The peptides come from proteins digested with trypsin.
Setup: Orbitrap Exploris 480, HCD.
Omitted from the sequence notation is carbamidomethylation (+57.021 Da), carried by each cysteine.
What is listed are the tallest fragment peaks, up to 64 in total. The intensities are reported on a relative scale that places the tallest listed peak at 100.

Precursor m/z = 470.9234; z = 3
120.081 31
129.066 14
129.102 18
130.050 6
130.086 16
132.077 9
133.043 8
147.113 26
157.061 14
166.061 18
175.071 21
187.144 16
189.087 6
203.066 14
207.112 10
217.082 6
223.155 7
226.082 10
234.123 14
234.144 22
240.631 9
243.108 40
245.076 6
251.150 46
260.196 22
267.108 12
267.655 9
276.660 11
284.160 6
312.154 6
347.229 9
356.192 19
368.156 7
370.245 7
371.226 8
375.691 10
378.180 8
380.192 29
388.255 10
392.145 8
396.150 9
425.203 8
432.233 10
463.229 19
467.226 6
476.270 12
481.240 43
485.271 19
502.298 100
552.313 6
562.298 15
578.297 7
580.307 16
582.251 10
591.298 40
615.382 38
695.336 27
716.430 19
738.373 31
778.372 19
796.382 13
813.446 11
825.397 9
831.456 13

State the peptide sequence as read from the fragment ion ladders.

Given a precursor m/z of 470.9234 and a charge of 3+, the neutral mass equals 1409.748 Da.

With water plus a proton (19.018) as the starting point, the y ladder from the C-terminus reads:
y1 147.113: +128.095 = K
y2 260.196: +113.083 = L/I
y3 388.255: +128.059 = Q
y4 502.298: +114.043 = N
y5 615.382: +113.084 = L/I
y6 716.430: +101.048 = T
y7 831.456: +115.026 = D
From the final y ion to the full peptide (MH+): 579.30 = an unassigned stretch

Starting from a proton (1.007), the b series reads from the N-terminus:
b2 251.150: +250.143 = a gap consistent with H + L/I
b3 380.192: +129.042 = E
b4 481.240: +101.048 = T
b5 580.307: +99.067 = V
b6 695.336: +115.029 = D
b7 796.382: +101.046 = T

So far the sequence reads [250.143]ETVDTLNQLK, with masses in place of the unread parts. Mass does not tell L from I, so L stands for either.

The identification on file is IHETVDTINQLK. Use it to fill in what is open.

IH weighs 250.143, for the gap of 250.143.
The whole peptide comes to 1409.751 Da, against 1409.748 measured.

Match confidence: 0.99
Fragment assignments: y1-H2O at 129.102 | y1-NH3 at 130.086 | y1 at 147.113 | internal DT-CO at 189.087 | internal DT at 217.082 | a2 at 223.155 | internal NQ at 243.108 | b2 at 251.150 | y2 at 260.196 | internal HE at 267.108 | internal INQ at 356.192 | internal HET at 368.156 | y3-H2O at 370.245 | y3-NH3 at 371.226 | b3 at 380.192 | y3 at 388.255 | b4-H2O at 463.229 | internal HETV at 467.226 | b4 at 481.240 | y4-NH3 at 485.271 | y4 at 502.298 | a5 at 552.313 | b5-H2O at 562.298 | b5 at 580.307 | y5 at 615.382 | b6 at 695.336 | y6 at 716.430 | b7-H2O at 778.372 | b7 at 796.382 | y7-H2O at 813.446 | y7 at 831.456